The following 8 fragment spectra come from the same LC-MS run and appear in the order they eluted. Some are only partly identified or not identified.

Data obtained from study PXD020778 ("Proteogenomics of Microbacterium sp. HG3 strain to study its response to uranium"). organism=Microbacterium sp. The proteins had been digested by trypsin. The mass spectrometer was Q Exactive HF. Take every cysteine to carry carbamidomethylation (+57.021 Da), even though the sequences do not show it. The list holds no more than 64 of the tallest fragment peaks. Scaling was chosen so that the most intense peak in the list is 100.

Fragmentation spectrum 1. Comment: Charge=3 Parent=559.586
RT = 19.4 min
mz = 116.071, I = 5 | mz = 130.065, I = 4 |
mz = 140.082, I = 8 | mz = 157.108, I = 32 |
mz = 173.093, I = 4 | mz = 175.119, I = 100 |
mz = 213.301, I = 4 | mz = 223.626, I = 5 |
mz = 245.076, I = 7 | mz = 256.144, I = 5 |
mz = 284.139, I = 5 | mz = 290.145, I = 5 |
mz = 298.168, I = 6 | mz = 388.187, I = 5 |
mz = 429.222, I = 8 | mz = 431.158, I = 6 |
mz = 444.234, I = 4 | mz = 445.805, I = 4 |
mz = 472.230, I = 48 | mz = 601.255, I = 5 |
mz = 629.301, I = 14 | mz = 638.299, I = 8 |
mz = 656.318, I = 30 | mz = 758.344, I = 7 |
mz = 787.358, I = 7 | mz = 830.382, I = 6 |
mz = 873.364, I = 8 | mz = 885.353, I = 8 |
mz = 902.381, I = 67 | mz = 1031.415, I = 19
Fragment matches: {"y1 +R": 175.119, "y2 +D": 290.145, "y3++ +R": 223.626, "y6++ +EAE": 388.187, "b3 +RWE": 472.230, "b5 +PS": 656.318, "b6 +M": 787.358, "b7 +D": 902.381, "b8 +E": 1031.415, "y1-H2O": 157.108, "y3-NH3": 429.222, "y5-NH3": 629.301, "y6-NH3": 758.344, "y7-NH3": 873.364, "b5-H2O": 638.299, "b7-NH3": 885.353, "a3": 444.234, "internal DE": 245.076, "internal PSMD": 431.158}
Proposed peptide: RWEPSMDEAERDR [99%]
Formula: C68H105N23O25S
Monoisotopic mass: 1675.7373 Da
Intensity explained: 87%
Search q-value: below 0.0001

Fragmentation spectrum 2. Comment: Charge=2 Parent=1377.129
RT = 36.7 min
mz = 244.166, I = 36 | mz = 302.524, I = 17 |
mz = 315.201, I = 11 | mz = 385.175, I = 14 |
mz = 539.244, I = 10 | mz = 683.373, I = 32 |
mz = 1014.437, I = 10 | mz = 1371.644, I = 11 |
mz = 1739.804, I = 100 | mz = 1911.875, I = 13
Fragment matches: {"y2 +PK": 244.166, "y3 +A": 315.201, "y7": 683.373, "y15": 1371.644, "y19": 1739.804, "y21 +TA": 1911.875, "b11": 1014.437}
Proposed peptide: ADAEAPSAETAPAEASDSAGAEAPAEAAPK [60%]

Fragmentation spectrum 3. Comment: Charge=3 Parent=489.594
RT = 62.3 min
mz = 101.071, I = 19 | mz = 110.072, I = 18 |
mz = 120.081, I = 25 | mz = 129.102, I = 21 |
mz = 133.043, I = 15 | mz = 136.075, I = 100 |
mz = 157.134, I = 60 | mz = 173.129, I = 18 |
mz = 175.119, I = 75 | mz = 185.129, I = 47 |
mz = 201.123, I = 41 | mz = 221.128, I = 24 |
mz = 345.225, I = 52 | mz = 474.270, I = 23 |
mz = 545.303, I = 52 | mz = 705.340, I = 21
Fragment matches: {"y1 +R": 175.119, "y3 +GL": 345.225, "y4 +E": 474.270, "y5 +A": 545.303, "y6 +C": 705.340, "b2 +LA": 185.129, "a2": 157.134, "internal TV-CO": 173.129, "internal TV": 201.123, "imm C(cam)": 133.043, "imm Y": 136.075}
Proposed peptide: LATVLYTCAEGLR [99%]
Formula: C64H107N17O20S
Monoisotopic mass: 1465.7599 Da
Intensity explained: 83%
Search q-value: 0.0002

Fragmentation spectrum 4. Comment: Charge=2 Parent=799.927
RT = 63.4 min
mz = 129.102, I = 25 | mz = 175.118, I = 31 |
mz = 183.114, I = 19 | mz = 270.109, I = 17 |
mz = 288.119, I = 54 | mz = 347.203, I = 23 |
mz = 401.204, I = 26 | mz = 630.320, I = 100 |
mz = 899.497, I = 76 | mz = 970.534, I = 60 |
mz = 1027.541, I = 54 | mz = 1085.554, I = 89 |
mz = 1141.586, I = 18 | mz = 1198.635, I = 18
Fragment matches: {"y1 +R": 175.118, "y3 +TA": 347.203, "y6 +PAD": 630.320, "y9 +VGL": 899.497, "y10 +A": 970.534, "y11 +D": 1085.554, "y12 +L": 1198.635, "b4": 401.204, "b2-H2O": 183.114, "internal SEA-H2O": 270.109, "internal SEA": 288.119}
Proposed peptide: ISEALDAVGLPADTAR [90%]
Formula: C68H115N19O25
Monoisotopic mass: 1597.8312 Da
Intensity explained: 84%
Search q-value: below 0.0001

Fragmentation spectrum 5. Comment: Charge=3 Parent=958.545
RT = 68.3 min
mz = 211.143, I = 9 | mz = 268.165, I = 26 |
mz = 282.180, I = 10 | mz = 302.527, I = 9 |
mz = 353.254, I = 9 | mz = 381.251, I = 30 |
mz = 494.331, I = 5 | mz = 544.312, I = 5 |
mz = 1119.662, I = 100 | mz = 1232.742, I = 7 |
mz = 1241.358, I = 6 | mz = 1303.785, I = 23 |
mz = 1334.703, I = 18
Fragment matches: {"y10": 1119.662, "y11 +L": 1232.742, "y12 +A": 1303.785, "b2 +IP": 211.143, "b3 +A": 282.180, "b4 +V": 381.251, "b5 +I": 494.331, "b13": 1334.703, "a4": 353.254, "internal PAV": 268.165, "internal PAVIY": 544.312}
Proposed peptide: IPAVIYGHGTEPVHVALPGHQVSLIIR [45%]; IPAVIYGHGTEPVHVALPGHQVSLILR [45%]
These differ only by I and L, which have the same mass.

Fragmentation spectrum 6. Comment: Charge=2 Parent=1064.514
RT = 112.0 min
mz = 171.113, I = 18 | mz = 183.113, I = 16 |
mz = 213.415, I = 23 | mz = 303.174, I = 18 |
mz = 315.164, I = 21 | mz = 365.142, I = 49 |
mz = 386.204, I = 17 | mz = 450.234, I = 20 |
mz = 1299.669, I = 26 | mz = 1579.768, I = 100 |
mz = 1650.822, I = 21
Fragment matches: {"y14": 1579.768, "y15 +A": 1650.822, "b3 +YSN": 365.142, "internal SNL": 315.164, "internal SNLA": 386.204}
Proposed peptide: YSNLAPTGYTSSIIEHIFD [60%]

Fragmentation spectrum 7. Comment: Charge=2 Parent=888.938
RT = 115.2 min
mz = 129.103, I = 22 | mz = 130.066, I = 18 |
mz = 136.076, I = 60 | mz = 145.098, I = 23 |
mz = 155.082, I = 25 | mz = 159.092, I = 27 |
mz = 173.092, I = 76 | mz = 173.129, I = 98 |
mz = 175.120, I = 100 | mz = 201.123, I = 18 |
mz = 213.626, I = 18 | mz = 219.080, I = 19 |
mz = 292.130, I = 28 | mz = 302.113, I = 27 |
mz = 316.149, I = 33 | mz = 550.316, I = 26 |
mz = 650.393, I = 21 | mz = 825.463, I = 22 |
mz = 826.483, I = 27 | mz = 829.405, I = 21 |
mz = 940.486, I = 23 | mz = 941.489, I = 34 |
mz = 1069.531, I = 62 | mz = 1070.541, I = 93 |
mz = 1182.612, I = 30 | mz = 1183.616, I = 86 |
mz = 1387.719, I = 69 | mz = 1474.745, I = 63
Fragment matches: {"y1 +R": 175.120, "y6": 825.463, "y7 +D": 940.486, "y8 +E": 1069.531, "y9 +L": 1182.612, "b2 +AT": 173.092, "b2-H2O": 155.082, "a2": 145.098, "internal SGF": 292.130, "imm Y": 136.076}
Proposed peptide: ATMSGFLEDYIINFR [90%]
Formula: C81H121N19O24S
Monoisotopic mass: 1775.8553 Da
Intensity explained: 38%
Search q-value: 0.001

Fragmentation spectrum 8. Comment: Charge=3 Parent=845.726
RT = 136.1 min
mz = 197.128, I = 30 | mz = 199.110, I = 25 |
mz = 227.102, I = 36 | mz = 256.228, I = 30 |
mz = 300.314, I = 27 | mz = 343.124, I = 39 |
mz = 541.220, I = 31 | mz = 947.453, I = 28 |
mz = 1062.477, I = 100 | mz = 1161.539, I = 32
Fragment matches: {"y7": 947.453, "y8 +D": 1062.477, "y9 +V": 1161.539, "b4-H2O": 343.124, "internal PE-CO": 199.110, "internal PE": 227.102}
Proposed peptide: DGSTIFAAPEAQDAVDDYFDLFK [60%]